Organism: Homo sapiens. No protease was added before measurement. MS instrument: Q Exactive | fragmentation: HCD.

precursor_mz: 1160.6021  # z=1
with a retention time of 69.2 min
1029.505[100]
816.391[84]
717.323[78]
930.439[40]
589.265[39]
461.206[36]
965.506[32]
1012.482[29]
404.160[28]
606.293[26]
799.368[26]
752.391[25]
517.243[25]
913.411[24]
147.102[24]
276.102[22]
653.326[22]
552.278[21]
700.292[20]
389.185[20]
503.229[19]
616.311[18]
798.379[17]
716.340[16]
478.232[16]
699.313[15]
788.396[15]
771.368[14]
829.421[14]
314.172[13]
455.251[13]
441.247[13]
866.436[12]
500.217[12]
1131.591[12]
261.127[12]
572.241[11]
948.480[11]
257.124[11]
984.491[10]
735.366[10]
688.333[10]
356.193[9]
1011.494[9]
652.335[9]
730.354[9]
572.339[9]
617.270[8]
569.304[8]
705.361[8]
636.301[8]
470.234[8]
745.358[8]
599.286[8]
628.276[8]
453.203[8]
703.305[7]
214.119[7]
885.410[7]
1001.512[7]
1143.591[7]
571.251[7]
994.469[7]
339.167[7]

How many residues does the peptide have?
Residue count: 10.

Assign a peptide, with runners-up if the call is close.
AELM(ox)QQVNVL (very strong)

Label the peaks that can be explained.
214.119 [internal-VN], 257.124 [internal-QQ], 261.127 [internal-LM(ox)], 276.102 [internal-M(ox)Q], 314.172 [b_3], 356.193 [internal-QQV], 389.185 [internal-LM(ox)Q], 404.160 [internal-M(ox)QQ], 441.247 [internal-QVNV], 461.206 [b_4], 470.234 [internal-QQVN], 503.229 [internal-M(ox)QQV], 517.243 [internal-LM(ox)QQ], 571.251 [b_5-H2O], 572.241 [b_5-NH3], 572.339 [y_5], 589.265 [b_5], 653.326 [b_6-CH4SO], 699.313 [b_6-H2O], 700.292 [b_6-NH3], 717.323 [b_6], 752.391 [b_7-CH4SO], 788.396 [a_7], 798.379 [b_7-H2O], 799.368 [b_7-NH3], 816.391 [b_7], 866.436 [b_8-CH4SO], 913.411 [b_8-NH3], 930.439 [b_8], 965.506 [b_9-CH4SO], 1001.512 [a_9], 1011.494 [b_9-H2O], 1012.482 [b_9-NH3], 1029.505 [b_9]

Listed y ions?
y5.

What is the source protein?
Microtubule-associated protein RP/EB family member 1 (MAPRE1, Q15691), residues 194 to 203.